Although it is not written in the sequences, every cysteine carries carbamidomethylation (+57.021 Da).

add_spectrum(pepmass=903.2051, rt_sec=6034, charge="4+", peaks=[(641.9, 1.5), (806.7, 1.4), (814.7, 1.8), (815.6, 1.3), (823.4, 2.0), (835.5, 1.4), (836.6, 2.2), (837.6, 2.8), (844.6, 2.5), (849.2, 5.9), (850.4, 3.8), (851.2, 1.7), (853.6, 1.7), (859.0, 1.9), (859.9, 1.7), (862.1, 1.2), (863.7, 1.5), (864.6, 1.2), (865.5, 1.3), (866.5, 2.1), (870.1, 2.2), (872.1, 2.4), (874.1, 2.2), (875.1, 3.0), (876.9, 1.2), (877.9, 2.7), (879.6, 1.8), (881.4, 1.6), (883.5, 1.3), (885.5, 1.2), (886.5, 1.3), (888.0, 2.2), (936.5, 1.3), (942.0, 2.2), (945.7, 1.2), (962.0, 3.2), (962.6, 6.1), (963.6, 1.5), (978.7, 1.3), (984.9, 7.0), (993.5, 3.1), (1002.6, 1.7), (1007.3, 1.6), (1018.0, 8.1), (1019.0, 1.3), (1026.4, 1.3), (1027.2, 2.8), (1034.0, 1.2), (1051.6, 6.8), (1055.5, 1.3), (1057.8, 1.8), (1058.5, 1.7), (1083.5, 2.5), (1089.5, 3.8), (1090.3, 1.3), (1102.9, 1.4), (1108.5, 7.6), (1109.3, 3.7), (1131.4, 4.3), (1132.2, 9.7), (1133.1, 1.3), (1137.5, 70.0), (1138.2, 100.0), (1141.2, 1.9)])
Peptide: TVSGNTVEYELHDLEPATEYILSIFAEKGQQK
Confidence in the match: fairly confident
Next best: none in contention
PTMs: none; Chemical formula: C161H249N39O55; Error: +0.7 ppm; Intensity explained: 22%; Bond coverage: 2 of 31; Protein match: Tenascin (Tnc, Q80YX1); Observed mass: 3608.791 Da; Order taken from the database: T1-V2, S3-E15, P16-K32
Identified fragments: 962.0 -> y17²⁺, 1137.5 -> y30³⁺

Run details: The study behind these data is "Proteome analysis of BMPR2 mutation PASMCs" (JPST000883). Source species: Mus musculus. Conditions of this sample: material: pulmonary artery smooth muscle cells; genotype: BMPR2 mutant, PERK conditional knockout; treatment: hypoxia. The peptides result from digestion with trypsin. Instrument = Orbitrap Fusion ETD. MS2 resolution: low (0.5 m/z tolerance).